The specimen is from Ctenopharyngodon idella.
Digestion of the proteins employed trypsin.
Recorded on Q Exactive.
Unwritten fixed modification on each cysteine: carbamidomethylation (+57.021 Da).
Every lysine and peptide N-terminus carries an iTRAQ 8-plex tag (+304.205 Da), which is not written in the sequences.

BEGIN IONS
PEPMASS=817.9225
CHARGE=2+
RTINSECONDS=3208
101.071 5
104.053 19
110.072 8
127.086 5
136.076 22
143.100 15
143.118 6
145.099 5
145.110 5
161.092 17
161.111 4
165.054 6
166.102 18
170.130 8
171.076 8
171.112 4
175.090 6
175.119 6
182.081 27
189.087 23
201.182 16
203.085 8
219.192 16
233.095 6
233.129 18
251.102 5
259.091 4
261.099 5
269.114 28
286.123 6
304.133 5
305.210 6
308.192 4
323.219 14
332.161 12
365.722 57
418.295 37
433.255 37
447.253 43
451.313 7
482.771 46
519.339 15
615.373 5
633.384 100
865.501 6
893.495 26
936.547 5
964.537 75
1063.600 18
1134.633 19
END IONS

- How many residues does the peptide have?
  12 residues in total.

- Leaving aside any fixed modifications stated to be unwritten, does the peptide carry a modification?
  No, there is none to report.

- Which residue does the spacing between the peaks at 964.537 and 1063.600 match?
  The step is 99.063; valine (V) has residue mass 99.068 and matches it.

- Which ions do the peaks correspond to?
  - y1, 182.081
- y2, 269.114
- b1, 418.295
- b2, 519.339
- b3, 633.384
- b5, 893.495
- b6, 964.537
- b7, 1063.600
- b8, 1134.633
- y2-18, 251.102
- b3-18, 615.373
- a5, 865.501
- a6, 936.547
- int AV-28, 143.118
- int TS-28, 161.092
- int TS-18, 171.076
- int AV, 171.112
- int AM-28, 175.090
- int TS, 189.087
- int AM, 203.085
- int MT, 233.095
- int AMT-18, 286.123
- int AMT, 304.133
- int PYA, 332.161
- M immonium, 104.053
- Y immonium, 136.076
- cleaved tag, 305.210

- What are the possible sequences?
    LTNPYAVAMTSY (0.99)